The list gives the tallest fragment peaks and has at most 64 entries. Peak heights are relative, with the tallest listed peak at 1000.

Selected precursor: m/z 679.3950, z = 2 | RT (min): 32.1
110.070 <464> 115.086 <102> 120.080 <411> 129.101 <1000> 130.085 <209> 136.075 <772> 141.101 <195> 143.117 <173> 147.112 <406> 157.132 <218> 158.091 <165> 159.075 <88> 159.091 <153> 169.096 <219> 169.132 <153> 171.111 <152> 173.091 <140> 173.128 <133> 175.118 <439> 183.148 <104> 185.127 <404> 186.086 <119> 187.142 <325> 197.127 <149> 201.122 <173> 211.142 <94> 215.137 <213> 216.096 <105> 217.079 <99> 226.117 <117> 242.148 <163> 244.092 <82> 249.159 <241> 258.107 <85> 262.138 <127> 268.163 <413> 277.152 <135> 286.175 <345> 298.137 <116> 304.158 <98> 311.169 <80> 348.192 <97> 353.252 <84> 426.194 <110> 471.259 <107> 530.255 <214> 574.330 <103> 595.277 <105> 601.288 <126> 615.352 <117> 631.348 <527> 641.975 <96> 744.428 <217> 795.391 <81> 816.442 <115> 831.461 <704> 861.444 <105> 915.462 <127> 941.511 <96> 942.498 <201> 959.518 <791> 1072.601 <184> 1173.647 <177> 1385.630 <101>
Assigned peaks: 175.118 y1+ +R; 574.330 y6+; 631.348 y7+ +G; 744.428 y8+ +L; 831.461 y9+ +S; 959.518 y10+ +Q; 1072.601 y11+ +I; 1173.647 y12+ +T; 185.127 b2+ +IA; 286.175 b3+ +T; 158.091 y1-NH3+; 941.511 y10-H2O+; 942.498 y10-NH3+; 471.259 y10-H2O++; 268.163 b3-H2O+; 157.132 a2+; 216.096 int. GGT; 242.148 int. GAL
Potential peptides:
1. IATIQSLGGTGALR 99%
Monoisotopic mass: 1356.7725 Da | Matched intensity: 38% | Neutral mass: 1356.775 Da

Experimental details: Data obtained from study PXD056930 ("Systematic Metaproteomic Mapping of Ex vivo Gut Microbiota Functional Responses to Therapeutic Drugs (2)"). Sample conditions: organism: human gut metagenome; material: feces (ex vivo cultured gut microbiota). Digest: trypsin. Instrument used: Orbitrap Exploris 480. Fragmentation used: HCD.